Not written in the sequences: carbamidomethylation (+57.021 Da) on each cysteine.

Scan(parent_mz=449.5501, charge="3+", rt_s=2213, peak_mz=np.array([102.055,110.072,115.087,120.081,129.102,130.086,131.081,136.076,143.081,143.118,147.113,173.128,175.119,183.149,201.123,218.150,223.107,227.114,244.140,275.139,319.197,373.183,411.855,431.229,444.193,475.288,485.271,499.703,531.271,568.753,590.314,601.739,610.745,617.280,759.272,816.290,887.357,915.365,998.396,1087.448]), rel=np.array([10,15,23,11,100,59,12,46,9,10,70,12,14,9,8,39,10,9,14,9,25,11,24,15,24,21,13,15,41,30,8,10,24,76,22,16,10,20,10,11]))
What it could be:
  LPCRDDDGVTAK (high)
Elemental formula: C54H91N17O21S
Monoisotopic mass: 1345.6296 Da
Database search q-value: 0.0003
Protein's organism: Mus musculus
Precursor neutral mass: 1345.628 Da
Order not fixed by the main ion series: C3-D6, G8-V9
Interpreted peaks:
mz,ion
147.113,y1+
218.150,y2+
319.197,y3+
475.288,y5+
590.314,y6+
568.753,y10++
617.280,y11++
411.855,y11+++
129.102,y1-H2O+
130.086,y1-NH3+
201.123,y2-NH3+
183.149,a2+
759.272,int(PCRDDD)

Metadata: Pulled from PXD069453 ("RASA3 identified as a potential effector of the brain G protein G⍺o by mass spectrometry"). Organism: Mus musculus. Sample details: material: whole brain lysate immunoprecipitate; treatment: anti-Gαo IP, GTPγS; dose: 100 µM nucleotide; extract: gel plug in-gel tryptic digest. The peptides come from proteins digested with trypsin. The measurements used Q Exactive Plus as the mass spectrometer and HCD for fragmentation.